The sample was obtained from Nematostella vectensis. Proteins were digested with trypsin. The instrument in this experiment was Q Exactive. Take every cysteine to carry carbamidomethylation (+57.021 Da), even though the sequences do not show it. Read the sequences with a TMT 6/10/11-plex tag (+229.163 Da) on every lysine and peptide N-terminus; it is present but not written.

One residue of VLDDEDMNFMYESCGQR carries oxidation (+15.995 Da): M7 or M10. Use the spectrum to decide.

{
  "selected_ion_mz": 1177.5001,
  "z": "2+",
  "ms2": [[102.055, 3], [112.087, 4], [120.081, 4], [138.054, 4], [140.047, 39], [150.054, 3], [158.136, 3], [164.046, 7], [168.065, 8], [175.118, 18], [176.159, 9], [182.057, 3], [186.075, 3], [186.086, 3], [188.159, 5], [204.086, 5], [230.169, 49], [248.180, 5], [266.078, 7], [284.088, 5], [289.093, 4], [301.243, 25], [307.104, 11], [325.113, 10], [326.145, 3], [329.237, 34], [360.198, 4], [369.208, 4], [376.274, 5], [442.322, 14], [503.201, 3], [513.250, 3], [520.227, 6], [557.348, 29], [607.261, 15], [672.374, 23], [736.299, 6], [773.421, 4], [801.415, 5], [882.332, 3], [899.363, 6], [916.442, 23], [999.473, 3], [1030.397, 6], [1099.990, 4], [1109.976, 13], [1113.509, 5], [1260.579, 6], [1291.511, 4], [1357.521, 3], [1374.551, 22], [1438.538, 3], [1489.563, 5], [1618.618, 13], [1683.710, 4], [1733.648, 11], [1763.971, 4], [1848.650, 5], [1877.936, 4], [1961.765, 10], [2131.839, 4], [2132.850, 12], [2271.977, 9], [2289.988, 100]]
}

With the modification at M7, the peptide reads VLDDEDM[+15.9949]NFMYESCGQR. Take y8 at 1030.397 and y10 at 1291.511: this evidence fits M7 and not M10.

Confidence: near certain, 99%
Interpreted peaks:
mz,ion
102.055,imm E
112.087,imm R-NH3
120.081,imm F
175.118,y1
230.169,intact tag
301.243,a1
329.237,b1
360.198,y3
442.322,b2
503.201,y4-NH3
520.227,y4
557.348,b3
607.261,y5
672.374,b4
736.299,y6
773.421,a5
801.415,b5
882.332,y7-NH3
899.363,y7
916.442,b6
999.473,b7-CH4SO
1030.397,y8
1291.511,y10
1374.551,y11-CH4SO
1438.538,y11
1618.618,y13-CH4SO
1733.648,y14-CH4SO
1961.765,y16-CH4SO